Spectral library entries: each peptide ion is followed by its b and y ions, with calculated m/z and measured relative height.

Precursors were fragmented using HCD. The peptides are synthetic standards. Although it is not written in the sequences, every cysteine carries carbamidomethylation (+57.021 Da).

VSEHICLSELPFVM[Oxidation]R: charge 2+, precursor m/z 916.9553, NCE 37
175.1190 240 y1
187.1077 40 b2
316.1503 9 b3
322.1544 50 y2
421.2228 11 y3
453.2092 999 b4
566.2933 396 b5
568.2912 9 y4
665.3439 163 y5
726.3239 212 b6
759.3838 32 y12(2+)
778.4280 67 y6
839.4080 100 b7
907.4706 56 y7
926.4400 44 b8
994.5026 135 y8
1055.4827 107 b9
1107.5867 69 y9
1168.5667 100 b10
1267.6173 197 y10
1380.7014 47 y11
1412.6879 10 b12

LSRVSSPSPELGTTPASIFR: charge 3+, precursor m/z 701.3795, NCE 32
175.1190 73 y1
201.1234 63 b2
272.1661 10 b5(2+)
322.1874 20 y2
345.7003 186 y6(2+)
357.2245 16 b3
364.2085 19 b7(2+)
396.2242 46 y7(2+)
407.7245 49 b8(2+)
456.2509 74 b9(2+)
520.7722 259 b10(2+)
522.3035 63 y4
543.3250 57 b5
577.3142 74 b11(2+)
593.3406 88 y5
605.8250 68 b12(2+)
630.3569 162 b6
644.8484 96 y12(2+)
656.3488 13 b13(2+)
690.3933 999 y6
790.9175 16 b16(2+)
791.4410 220 y7
814.4418 603 b8
873.4570 39 y17(2+)
892.4887 220 y8
949.5101 593 y9
951.5076 54 y18(2+)
1040.5371 386 b10
1062.5942 138 y10
1153.6212 69 b11
1191.6368 51 y11
1210.6426 76 b12
1412.7380 15 b14

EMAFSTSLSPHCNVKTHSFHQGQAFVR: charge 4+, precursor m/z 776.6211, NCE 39
175.1190 970 y1
261.0904 953 b2
274.1874 106 y2
332.1275 322 b3
421.2558 173 y3
471.7488 380 y8(2+)
492.2929 184 y4
545.2831 124 y9(2+)
588.7991 160 y10(2+)
620.3515 118 y5
639.3163 120 y16(3+)
657.3286 318 y11(2+)
677.3729 933 y6
685.0026 419 y17(3+)
717.3536 276 y18(3+)
771.8998 121 y13(2+)
805.4315 999 y7
878.4555 147 y15(2+)
942.4904 761 y8
958.4708 380 y16(2+)
1027.0002 205 y17(2+)
1075.5267 387 y18(2+)
1089.5588 420 y9
1119.0427 181 y19(2+)
1176.5908 716 y10
1313.6498 365 y11
1414.6975 438 y12
1542.7925 237 y13

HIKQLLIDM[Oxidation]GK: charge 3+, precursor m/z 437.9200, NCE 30
147.1128 206 y1
204.1343 149 y2
251.1503 375 b2
254.1555 97 b4(2+)
290.1440 66 y5(2+)
310.6976 332 b5(2+)
351.1697 326 y3
367.2396 177 b6(2+)
379.2452 118 b3
466.1966 580 y4
481.2951 50 b8(2+)
507.3038 142 b4
531.3048 24 y9(2+)
579.2807 999 y5
620.3879 251 b5
692.3647 381 y6
733.4719 104 b6
805.4488 91 y7

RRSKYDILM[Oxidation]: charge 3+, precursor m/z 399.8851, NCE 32
157.1084 7 b2(2+)
166.0532 292 y1
200.6244 5 b3(2+)
264.6719 11 b4(2+)
279.1373 25 y2
313.2095 6 b2
346.2036 12 b5(2+)
400.2415 10 b3
403.7170 999 b6(2+)
460.2591 247 b7(2+)
516.8011 120 b8(2+)
528.3365 3 b4
691.3998 3 b5
806.4268 12 b6
919.5108 8 b7

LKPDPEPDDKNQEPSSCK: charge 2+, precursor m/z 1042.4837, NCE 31
242.1863 228 b2
307.1435 126 y2
394.1755 82 y3
454.2660 285 b4
578.2603 631 y5
680.3614 65 b6
702.8066 383 y12(2+)
707.3029 59 y6
815.8543 901 y14(2+)
835.3615 62 y7
873.3678 66 y15(2+)
921.8942 999 y16(2+)
949.4044 77 y8
969.4309 34 b17(2+)
985.9417 123 y17(2+)
1007.4680 79 b9
1077.4994 141 y9
1192.5262 123 y10
1377.6644 37 b12
1404.6060 335 y12
1506.7070 92 b13
1630.7013 317 y14

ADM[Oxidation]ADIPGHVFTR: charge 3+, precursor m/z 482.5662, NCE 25
175.1190 12 y1
187.0713 147 b2
330.1848 95 y5(2+)
334.1067 250 b3
358.6956 43 y6(2+)
405.1439 44 b4
407.2219 999 y7(2+)
423.2350 130 y3
462.6976 25 b9(2+)
463.7640 258 y8(2+)
520.1708 57 b5
521.2775 263 y9(2+)
522.3035 137 y4
556.7960 480 y10(2+)
630.3137 205 y11(2+)
633.2549 34 b6
659.3624 18 y5
687.8271 38 y12(2+)
716.3839 61 y6
813.4366 360 y7
926.5207 21 y8